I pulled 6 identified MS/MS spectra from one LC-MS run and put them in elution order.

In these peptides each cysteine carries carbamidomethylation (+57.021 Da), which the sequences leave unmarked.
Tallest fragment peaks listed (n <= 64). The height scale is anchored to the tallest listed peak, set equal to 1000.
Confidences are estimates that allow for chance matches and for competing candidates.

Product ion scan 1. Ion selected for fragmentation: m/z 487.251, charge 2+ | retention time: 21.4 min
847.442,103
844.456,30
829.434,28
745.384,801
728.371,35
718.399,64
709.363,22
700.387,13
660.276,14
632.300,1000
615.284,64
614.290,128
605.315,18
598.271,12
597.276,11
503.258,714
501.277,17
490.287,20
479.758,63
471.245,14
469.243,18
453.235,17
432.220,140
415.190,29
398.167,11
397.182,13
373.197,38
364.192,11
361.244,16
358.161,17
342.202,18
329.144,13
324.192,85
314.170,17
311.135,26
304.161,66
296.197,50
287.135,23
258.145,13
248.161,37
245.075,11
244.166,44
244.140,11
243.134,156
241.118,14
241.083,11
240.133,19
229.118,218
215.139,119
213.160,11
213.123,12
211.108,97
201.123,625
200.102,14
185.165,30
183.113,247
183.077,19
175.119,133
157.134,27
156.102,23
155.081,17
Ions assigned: 175.12 is y1, 185.17 is int. VI-CO, 200.10 is int. AQ, 201.12 is a2, 211.11 is b2-H2O, 213.16 is int. VI, 215.14 is int. IE-CO, 229.12 is b2, 243.13 is int. IE, 287.14 is y2-NH3, 304.16 is y2, 311.14 is int. EAQ-H2O, 314.17 is int. IEA, 324.19 is b3-H2O, 329.14 is int. EAQ, 342.20 is b3, 364.19 is y6-H2O++, 373.20 is y6++, 415.19 is y3-NH3, 432.22 is y3, 453.24 is b4-H2O, 471.25 is b4, 503.26 is y4, 614.29 is y5-H2O, 632.30 is y5, 745.38 is y6, 844.46 is y7
Call: EVIEAQER
Confidence in the match: near certain, 99%
Matched intensity: 80%; Bond coverage: 7 of 7

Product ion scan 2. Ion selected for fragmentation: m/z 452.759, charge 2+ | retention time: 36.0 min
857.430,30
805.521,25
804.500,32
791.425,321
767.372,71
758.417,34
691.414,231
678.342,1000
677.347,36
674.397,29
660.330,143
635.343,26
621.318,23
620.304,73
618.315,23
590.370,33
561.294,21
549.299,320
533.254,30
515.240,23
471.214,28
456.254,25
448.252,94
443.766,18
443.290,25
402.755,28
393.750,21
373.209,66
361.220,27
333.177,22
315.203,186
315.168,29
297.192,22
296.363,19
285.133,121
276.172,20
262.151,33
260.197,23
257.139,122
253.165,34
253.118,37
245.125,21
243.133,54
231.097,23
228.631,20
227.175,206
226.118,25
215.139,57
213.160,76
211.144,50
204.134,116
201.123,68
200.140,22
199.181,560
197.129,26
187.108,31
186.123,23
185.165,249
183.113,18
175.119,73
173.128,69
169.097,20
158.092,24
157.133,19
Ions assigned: 158.09 is y1-NH3, 169.10 is int. SV-H2O, 175.12 is y1, 187.11 is int. SV, 199.18 is a2, 215.14 is int. LE-CO, 227.18 is b2, 231.10 is int. ET, 243.13 is int. LE, 245.13 is y2-NH3, 262.15 is y2, 361.22 is y3, 448.25 is y4, 549.30 is y5, 660.33 is y6-H2O, 678.34 is y6, 791.43 is y7
Call: ILETSVSR
Confidence in the match: near certain, 99%
Matched intensity: 56%; Bond coverage: 7 of 7

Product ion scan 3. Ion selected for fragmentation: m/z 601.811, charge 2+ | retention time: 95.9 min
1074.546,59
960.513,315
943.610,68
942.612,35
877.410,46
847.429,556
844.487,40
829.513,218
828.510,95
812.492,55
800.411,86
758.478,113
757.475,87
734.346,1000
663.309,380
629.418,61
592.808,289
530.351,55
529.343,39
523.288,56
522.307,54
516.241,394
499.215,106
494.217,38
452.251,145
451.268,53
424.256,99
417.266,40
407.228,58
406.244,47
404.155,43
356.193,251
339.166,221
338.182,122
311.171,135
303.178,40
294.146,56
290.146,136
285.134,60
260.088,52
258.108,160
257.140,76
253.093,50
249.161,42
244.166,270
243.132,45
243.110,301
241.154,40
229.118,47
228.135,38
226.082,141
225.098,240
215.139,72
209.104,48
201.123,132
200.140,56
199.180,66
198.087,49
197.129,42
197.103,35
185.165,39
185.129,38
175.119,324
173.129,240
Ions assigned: 175.12 is y1, 185.13 is int. IA, 200.14 is int. NL-CO, 225.10 is b2-H2O, 226.08 is b2-NH3, 228.14 is int. NL, 243.11 is b2, 290.15 is y2, 338.18 is b3-H2O, 339.17 is b3-NH3, 356.19 is b3, 451.27 is b4-H2O, 452.25 is b4-NH3, 499.22 is y4-NH3, 516.24 is y4, 522.31 is b5-H2O, 523.29 is b5-NH3, 592.81 is prec-H2O++, 663.31 is y5, 734.35 is y6, 847.43 is y7, 960.51 is y8
Call: QNLIAFPEDR
Confidence in the match: near certain, 99%
Matched intensity: 62%; Bond coverage: 7 of 9

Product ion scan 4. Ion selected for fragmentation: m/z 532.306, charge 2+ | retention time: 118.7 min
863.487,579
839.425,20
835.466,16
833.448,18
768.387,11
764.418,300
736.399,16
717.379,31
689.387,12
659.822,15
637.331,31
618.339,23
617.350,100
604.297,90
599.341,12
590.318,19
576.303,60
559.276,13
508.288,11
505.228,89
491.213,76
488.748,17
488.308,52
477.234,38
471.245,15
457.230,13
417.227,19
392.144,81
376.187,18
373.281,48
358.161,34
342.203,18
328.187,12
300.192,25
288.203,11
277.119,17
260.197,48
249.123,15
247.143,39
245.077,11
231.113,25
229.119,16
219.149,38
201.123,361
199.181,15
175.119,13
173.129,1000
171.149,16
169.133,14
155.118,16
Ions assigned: 173.13 is a2, 201.12 is b2, 219.15 is int. VF-CO, 229.12 is int. DL, 245.08 is int. ED, 247.14 is int. VF, 249.12 is int. FE-CO, 260.20 is y2, 277.12 is int. FE, 300.19 is b3, 342.20 is int. DLI, 358.16 is int. EDL, 373.28 is y3, 376.19 is int. VFE, 392.14 is int. FED, 471.25 is int. EDLI, 488.31 is y4, 491.21 is int. VFED, 505.23 is int. FEDL, 576.30 is b5, 599.34 is y5-H2O, 617.35 is y5, 764.42 is y6, 863.49 is y7
Call: TVVFEDLIK
Confidence in the match: near certain, 99%
Matched intensity: 85%; Bond coverage: 6 of 8

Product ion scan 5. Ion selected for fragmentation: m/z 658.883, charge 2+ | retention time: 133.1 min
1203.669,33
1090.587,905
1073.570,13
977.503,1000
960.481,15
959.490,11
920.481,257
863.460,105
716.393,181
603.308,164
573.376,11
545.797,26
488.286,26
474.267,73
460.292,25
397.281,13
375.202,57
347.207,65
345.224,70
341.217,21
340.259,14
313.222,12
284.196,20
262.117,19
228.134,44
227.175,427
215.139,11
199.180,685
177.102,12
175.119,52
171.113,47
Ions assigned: 171.11 is int. IG, 175.12 is y1, 199.18 is a2, 227.18 is b2, 228.13 is int. IGG, 262.12 is int. GGF, 284.20 is int. IIG, 340.26 is b3, 341.22 is int. IIGG, 345.22 is y3, 375.20 is int. IGGF, 397.28 is b4, 474.27 is y4, 545.80 is y10++, 603.31 is y5, 716.39 is y6, 863.46 is y7, 920.48 is y8, 959.49 is y9-H2O, 960.48 is y9-NH3, 977.50 is y9, 1090.59 is y10, 1203.67 is y11
Call: LIIGGFIEEGLR
Confidence in the match: near certain, 99%
Matched intensity: 96%; Bond coverage: 10 of 11

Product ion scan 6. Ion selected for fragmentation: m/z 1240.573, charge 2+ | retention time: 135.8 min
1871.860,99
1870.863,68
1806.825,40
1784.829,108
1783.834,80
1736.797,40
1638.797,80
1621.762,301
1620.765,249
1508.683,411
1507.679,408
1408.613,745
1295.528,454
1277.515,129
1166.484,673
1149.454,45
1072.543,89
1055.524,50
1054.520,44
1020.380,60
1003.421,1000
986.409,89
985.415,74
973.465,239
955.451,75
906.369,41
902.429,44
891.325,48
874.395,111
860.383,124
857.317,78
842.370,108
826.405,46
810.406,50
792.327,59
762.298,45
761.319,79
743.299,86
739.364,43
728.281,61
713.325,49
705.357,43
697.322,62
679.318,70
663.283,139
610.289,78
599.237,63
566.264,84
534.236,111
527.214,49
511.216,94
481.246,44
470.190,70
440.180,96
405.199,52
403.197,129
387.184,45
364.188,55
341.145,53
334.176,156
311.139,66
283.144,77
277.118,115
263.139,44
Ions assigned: 277.12 is int. FE, 283.14 is int. YF-CO, 311.14 is int. YF, 334.18 is b3, 341.15 is int. PNE, 364.19 is int. SYL, 387.18 is y3-H2O, 405.20 is y3, 440.18 is int. YFE, 470.19 is int. PNEE, 481.25 is b4, 511.22 is int. AYFE, 527.21 is int. YFES, 534.24 is y4, 610.29 is b5, 663.28 is y5, 697.32 is b6, 792.33 is y6, 842.37 is b7-H2O, 860.38 is b7, 906.37 is y7, 955.45 is b8-H2O, 973.47 is b8, 985.42 is y8-H2O, 1003.42 is y8, 1054.52 is b9-H2O, 1055.52 is b9-H2O 13C, 1072.54 is b9, 1149.45 is y9-NH3, 1166.48 is y9, 1277.52 is y10-H2O, 1295.53 is y10, 1408.61 is y11, 1507.68 is y12, 1508.68 is y12 13C, 1620.77 is y13, 1621.76 is y13 13C, 1783.83 is y14, 1784.83 is y14 13C, 1870.86 is y15, 1871.86 is y15 13C
Call: VAYFESYLVIEYPNEEEEEK
Confidence in the match: near certain, 99%
Matched intensity: 83%; Bond coverage: 15 of 19

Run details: Source organism: Aquifex aeolicus. The sample: strain: VF5; material: cells; medium: SME mineral medium with thiosulfate under H2/CO2; time: late exponential phase; extract: total protein extract (5% SDS), S-Trap digestion. Digestion enzyme: trypsin. Spectra from Q Exactive, fragmentation method HCD.